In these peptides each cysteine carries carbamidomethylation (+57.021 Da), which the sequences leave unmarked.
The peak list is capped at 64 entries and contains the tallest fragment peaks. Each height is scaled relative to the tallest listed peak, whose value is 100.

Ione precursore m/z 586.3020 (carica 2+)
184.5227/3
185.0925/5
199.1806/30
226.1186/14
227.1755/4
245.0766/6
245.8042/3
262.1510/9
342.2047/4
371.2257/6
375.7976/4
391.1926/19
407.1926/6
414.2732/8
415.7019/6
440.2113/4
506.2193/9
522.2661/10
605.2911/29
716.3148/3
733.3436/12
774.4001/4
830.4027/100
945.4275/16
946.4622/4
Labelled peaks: a2 (199.1806) | internal PQ (226.1186) | b2 (227.1755) | internal DE (245.0766) | y2 (262.1510) | b3 (342.2047) | y3 (391.1926) | y7-NH3^2 (407.1926) | y7^2 (415.7019) | internal DPQV (440.2113) | y4 (506.2193) | y5 (605.2911) | y6-NH3 (716.3148) | y6 (733.3436) | y7 (830.4027) | y8 (945.4275)
Shortlist:
- LIDPQVDESR [almost certain, 99%]
PTMs: none; Molecular formula: C49H82N14O19; Explained intensity: 85%; Protein match: E3 ubiquitin-protein ligase RNF213 (RNF213, Q63HN8); Measured neutral mass: 1170.589 Da

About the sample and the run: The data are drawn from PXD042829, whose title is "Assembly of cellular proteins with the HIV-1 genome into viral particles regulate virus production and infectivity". Biological source: Homo sapiens. The sample: strain: Jurkat Flp-In T-REx; material: GFP-trap immunoprecipitate from cell lysate. Peptides were produced with trypsin as the protease. Instrument = Q Exactive. The peak lists were processed by MaxQuant, which moves fragments of known charge to their 1+ m/z.